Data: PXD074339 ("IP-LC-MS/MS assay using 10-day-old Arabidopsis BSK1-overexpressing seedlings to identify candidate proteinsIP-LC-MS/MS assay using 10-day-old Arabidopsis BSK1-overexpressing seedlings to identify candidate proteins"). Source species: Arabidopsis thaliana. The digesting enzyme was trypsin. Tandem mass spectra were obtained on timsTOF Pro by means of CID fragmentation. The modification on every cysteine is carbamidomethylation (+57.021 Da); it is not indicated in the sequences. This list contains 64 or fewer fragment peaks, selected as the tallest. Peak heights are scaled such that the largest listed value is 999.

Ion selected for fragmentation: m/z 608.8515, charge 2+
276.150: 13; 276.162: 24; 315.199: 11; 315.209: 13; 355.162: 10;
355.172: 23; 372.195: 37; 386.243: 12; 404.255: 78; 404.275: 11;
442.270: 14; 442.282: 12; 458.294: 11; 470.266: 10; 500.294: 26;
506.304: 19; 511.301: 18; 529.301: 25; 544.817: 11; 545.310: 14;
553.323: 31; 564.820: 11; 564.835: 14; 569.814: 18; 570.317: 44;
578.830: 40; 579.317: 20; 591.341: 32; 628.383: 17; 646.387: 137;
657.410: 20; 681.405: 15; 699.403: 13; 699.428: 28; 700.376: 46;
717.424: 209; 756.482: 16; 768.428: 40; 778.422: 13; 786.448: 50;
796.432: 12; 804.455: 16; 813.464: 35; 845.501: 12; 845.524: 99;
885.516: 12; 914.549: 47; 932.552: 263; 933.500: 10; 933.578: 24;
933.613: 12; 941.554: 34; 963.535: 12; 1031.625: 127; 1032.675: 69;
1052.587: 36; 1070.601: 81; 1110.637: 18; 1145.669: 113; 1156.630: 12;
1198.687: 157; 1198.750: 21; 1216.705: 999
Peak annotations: 276.162 = y2; 404.255 = y3; 646.387 = y5; 717.424 = y6; 845.524 = y7; 932.552 = y8; 1031.625 = y9; 1145.669 = y10; 372.195 = b4; 500.294 = b5; 700.376 = b7; 813.464 = b8; 941.554 = b9; 1070.601 = b10; 386.243 = y3-H2O; 628.383 = y5-H2O; 699.403 = y6-H2O; 914.549 = y8-H2O; 564.820 = y10-NH3^2; 355.162 = b4-NH3; 553.323 = b6-H2O; 796.432 = b8-NH3; 1052.587 = b10-H2O; 1216.705 = precursor; 315.209 = int(VSK); 442.270 = int(KAEL)
Best match: ANVSKAELKEK (very strong)
PTMs: none; Chemical formula: C52H93N15O18; Bonds covered: 10 of 10; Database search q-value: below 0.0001; Precursor neutral mass: 1215.688 Da; Residues whose order the peaks leave open: none